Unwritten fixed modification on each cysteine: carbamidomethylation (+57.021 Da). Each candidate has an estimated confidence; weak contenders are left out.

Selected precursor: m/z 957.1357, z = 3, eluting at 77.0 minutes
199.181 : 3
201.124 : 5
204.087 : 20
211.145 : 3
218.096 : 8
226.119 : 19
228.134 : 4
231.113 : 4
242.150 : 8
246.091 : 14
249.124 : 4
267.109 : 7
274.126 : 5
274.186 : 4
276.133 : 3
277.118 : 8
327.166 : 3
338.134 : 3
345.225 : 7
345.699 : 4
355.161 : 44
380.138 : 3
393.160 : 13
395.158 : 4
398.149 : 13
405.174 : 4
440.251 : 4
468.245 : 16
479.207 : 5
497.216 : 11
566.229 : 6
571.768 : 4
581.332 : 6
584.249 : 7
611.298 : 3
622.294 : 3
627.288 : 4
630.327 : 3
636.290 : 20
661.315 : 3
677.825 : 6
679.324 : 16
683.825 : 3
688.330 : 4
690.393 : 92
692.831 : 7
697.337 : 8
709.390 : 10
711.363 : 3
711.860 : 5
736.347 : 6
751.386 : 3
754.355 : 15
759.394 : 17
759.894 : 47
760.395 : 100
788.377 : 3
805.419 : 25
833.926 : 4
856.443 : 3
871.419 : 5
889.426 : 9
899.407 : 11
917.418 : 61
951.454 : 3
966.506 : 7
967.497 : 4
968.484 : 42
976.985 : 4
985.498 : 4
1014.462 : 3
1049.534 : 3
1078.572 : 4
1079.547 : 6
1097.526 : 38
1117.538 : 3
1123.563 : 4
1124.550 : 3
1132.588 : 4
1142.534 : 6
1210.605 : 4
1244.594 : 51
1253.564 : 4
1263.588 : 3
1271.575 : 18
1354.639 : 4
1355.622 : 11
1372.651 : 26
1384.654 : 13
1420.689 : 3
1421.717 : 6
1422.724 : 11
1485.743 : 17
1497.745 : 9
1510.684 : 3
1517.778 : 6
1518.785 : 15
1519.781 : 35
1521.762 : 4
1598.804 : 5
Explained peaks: y2+ +VR at 274.186; y3+ +A at 345.225; y6+ +PTF at 690.393; y6++ at 345.699; y7+ +D at 805.419; y8+ +Y at 968.484; y9+ +E at 1097.526; y10+ +F at 1244.594; y11+ +Q at 1372.651; y12+ +L at 1485.743; y16++ at 976.985; b2+ +EH at 267.109; b3+ +M at 398.149; b4+ +V at 497.216; b5+ +S at 584.249; b6+ +I at 697.337; b7+ +G at 754.355; b8+ +Y at 917.418; b9+ +P at 1014.462; b10+ +Q at 1142.534; b10++ at 571.768; b11+ +E at 1271.575; b11++ at 636.290; b12+ +I at 1384.654; b12++ at 692.831; b13+ +L at 1497.745; b16++ +QFE at 951.454; y11-H2O+ at 1354.639; y11-NH3+ at 1355.622; y11-H2O++ at 677.825; b3-H2O+ at 380.138; b4-H2O+ at 479.207; b6-H2O+ at 679.324; b7-H2O+ at 736.347; b8-H2O+ at 899.407; b11-H2O+ at 1253.564; b11-H2O++ at 627.288; b12-H2O++ at 683.825; a8+ at 889.426; internal SI at 201.124; internal PQ at 226.119; internal TF-H2O at 231.113; internal LQ at 242.150; internal TF at 249.124; internal QF at 276.133; internal FE at 277.118; internal PQE at 355.161; internal QFE at 405.174; internal PQEI at 468.245; internal PQEIL at 581.332; internal PQEILQ at 709.390
Leading candidate: EHMVSIGYPQEILQFEYDPTFAVR
Certainty: 99%
Mods: none
Theoretical neutral mass: 2868.3793 Da
Mass error: +2.1 ppm
Share of listed intensity explained: 63%
Bond coverage: 19 of 23
Protein match: Cytosolic purine 5'-nucleotidase (PSYICH_LOCUS2257, A0A9P0CLU3)
Protein positions: 113-136
Neutral mass: 2868.385 Da
Stretches of unproven order: E1-H2, P19-F21, V23-R24

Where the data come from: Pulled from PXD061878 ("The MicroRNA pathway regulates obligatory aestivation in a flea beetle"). Sample organism: Psylliodes chrysocephalus. Experimental condition: material: whole body, adult females (pool of 4). The digest was prepared with trypsin. Peptides were fragmented with HCD and the spectra were recorded on Q Exactive.